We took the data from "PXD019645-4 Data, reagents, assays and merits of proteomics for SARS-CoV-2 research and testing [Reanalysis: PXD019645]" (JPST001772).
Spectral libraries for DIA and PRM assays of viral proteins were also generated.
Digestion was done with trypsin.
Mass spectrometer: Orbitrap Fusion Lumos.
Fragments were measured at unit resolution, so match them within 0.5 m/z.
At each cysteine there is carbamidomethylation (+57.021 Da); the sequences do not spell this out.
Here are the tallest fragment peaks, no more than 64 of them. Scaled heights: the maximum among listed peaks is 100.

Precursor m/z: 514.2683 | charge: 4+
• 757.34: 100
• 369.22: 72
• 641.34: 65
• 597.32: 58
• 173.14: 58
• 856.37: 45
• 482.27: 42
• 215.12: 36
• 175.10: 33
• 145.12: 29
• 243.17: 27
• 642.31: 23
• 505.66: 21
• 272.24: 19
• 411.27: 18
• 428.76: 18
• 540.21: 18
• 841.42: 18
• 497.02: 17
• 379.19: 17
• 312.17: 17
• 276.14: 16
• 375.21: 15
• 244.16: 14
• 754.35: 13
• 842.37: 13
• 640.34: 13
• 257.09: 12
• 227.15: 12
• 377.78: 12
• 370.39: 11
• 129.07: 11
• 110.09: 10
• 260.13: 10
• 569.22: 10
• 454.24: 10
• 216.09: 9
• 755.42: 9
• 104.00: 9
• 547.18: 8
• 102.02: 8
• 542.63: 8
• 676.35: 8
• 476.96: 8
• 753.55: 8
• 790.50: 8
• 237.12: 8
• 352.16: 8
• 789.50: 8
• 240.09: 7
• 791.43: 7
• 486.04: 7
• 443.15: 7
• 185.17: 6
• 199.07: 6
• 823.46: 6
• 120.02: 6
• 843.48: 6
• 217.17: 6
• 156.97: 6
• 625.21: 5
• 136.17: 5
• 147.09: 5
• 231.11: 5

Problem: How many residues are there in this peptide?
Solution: The peptide has 17 residues.

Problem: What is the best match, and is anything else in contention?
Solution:
  LETNQKEQIESLTEVHR: 0.99

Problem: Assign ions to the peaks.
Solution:
imm H	110.09
y1	175.10
a2	215.12
b2	243.17
y2	312.17
y6++	377.78
y3	411.27
y4	540.21
y9++ or b9++	542.63
b5-NH3	569.22
y10-H2O++	597.32
y5	641.34
y5 iso1	642.31
y6	754.35
y7-H2O	823.46
y7	841.42
y14++	856.37

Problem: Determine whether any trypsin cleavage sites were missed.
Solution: 1; cleavage was missed after K6.

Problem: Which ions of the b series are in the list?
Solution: b2.

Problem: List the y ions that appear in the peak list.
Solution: y1, y2, y3, y4, y5, y6, y7 and y14.